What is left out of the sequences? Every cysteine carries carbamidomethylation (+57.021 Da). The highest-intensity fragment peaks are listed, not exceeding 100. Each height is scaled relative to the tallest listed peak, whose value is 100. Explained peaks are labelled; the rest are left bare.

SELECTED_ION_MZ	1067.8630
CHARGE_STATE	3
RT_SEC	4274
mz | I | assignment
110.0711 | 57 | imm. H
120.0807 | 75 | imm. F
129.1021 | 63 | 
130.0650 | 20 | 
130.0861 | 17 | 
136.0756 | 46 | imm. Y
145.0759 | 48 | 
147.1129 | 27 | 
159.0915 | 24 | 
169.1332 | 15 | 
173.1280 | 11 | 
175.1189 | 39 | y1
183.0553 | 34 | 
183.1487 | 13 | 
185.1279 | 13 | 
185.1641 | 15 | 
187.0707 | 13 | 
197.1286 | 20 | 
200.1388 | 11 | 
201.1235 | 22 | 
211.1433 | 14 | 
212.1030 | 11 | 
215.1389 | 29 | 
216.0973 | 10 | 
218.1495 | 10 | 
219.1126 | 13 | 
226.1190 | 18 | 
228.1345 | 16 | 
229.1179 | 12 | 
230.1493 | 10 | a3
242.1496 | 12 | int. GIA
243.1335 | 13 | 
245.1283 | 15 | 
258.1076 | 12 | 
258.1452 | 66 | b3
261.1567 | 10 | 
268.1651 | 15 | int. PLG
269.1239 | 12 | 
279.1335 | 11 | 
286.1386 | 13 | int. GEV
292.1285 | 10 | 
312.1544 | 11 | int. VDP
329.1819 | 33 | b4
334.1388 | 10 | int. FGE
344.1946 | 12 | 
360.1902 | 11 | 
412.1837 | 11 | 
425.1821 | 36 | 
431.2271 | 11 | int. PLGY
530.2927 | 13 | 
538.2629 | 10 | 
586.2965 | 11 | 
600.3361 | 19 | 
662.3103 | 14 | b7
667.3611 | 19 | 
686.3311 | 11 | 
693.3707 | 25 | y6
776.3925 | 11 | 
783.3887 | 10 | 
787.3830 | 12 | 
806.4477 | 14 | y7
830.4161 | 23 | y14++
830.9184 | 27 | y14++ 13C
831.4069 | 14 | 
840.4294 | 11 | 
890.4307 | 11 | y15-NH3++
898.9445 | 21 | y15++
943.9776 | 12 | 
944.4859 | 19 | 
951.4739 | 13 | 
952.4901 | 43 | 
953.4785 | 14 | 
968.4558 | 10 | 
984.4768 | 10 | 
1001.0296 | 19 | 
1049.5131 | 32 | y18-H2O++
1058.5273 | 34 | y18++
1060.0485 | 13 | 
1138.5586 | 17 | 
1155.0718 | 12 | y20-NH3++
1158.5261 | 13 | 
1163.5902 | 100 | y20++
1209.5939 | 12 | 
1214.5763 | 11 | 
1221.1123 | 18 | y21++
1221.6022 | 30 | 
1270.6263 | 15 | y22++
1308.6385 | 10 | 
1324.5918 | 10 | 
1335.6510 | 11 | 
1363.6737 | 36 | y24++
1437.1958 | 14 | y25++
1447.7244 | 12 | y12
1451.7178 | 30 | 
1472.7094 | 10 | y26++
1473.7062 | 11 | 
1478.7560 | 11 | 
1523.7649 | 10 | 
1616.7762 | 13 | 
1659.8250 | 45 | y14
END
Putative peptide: SGIAFGEVDPLGYVHPDQFTQHITFGNVR
Confidence in the match: 0.90
Calculated mass: 3200.5679 Da; Mass error: -0.2 ppm; Explained intensity: 43%; Bonds covered: 13 of 28; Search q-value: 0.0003; Measured neutral mass: 3200.567 Da; Residues whose order the peaks leave open: S1-I3, G6-E7, P10-L11, G12-V14, P16-D17, Q18-H22, T24-V28

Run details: Enzymatic digestion was performed using trypsin. Fragment spectra were generated by HCD and measured on Orbitrap Exploris 480.